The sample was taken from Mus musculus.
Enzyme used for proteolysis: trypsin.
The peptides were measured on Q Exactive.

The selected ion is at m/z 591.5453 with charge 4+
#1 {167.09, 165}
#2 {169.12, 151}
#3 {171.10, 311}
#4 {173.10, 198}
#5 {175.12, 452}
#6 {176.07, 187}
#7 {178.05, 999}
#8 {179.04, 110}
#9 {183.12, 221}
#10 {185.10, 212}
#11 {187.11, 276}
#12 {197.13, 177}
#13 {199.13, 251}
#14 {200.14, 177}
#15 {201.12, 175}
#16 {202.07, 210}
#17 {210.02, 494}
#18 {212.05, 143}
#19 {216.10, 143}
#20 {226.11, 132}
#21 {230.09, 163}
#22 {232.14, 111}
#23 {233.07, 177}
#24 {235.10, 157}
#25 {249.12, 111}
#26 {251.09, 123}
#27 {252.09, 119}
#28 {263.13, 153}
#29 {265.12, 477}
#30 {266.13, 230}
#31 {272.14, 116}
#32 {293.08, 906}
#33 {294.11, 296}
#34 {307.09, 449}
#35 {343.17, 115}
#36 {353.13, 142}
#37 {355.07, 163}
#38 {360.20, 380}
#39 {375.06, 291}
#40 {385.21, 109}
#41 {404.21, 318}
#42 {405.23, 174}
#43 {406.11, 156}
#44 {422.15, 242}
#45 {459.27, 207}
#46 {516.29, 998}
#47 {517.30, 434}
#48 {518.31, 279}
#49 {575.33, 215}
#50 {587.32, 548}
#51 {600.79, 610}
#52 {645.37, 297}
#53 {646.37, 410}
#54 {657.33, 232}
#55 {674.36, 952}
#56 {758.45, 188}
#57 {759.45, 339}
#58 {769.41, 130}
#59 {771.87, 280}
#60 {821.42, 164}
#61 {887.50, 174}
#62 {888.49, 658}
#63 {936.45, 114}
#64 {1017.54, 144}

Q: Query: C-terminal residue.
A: R (arginine).

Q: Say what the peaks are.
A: 175.12 = y1; 360.20 = y3; 459.27 = y4; 516.29 = y5; 587.32 = y6; 674.36 = y7; 821.42 = y8; 936.45 = y9; 575.33 = b5; 769.41 = b6; 385.21 = b6^2; 600.79 = b10^2; 657.33 = b11^2; 771.87 = b13^2; 343.17 = y3-NH3

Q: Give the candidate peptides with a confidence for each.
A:
- RLTGFH(cam)ETSNINDFSAGVANR, good, 85%
- anything else, speculative, 15%

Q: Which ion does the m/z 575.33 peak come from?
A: You are looking at b5 at m/z 575.33, which corresponds to the first 5 residues (RLTGF), charge 1+.